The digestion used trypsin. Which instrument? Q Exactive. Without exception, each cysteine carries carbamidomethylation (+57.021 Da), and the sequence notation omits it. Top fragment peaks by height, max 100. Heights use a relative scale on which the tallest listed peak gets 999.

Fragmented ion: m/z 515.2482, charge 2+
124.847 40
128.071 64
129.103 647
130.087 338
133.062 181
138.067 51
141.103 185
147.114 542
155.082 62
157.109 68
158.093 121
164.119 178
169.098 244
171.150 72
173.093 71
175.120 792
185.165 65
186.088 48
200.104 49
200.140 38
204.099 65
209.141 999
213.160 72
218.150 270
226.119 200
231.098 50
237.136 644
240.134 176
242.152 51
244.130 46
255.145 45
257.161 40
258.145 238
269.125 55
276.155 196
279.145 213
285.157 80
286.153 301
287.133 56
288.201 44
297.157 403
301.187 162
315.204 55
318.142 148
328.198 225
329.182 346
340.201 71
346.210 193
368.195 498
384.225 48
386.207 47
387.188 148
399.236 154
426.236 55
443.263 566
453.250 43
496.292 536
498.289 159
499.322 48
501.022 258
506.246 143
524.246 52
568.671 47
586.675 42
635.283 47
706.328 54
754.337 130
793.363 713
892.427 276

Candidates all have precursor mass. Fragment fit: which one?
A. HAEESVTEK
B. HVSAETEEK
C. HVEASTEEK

B (HVSAETEEK). Matched b and y ions stand at 4 for A, 11 for B and 8 for C.

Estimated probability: 99%
Identified fragments:
m/z 129.103: y1-H2O
m/z 130.087: y1-NH3
m/z 147.114: y1
m/z 209.141: a2
m/z 237.136: b2
m/z 258.145: y2-H2O
m/z 276.155: y2
m/z 318.142: y5(2+)
m/z 387.188: y3-H2O
m/z 506.246: y4
m/z 524.246: b5
m/z 635.283: y5
m/z 706.328: y6
m/z 754.337: b7
m/z 793.363: y7
m/z 892.427: y8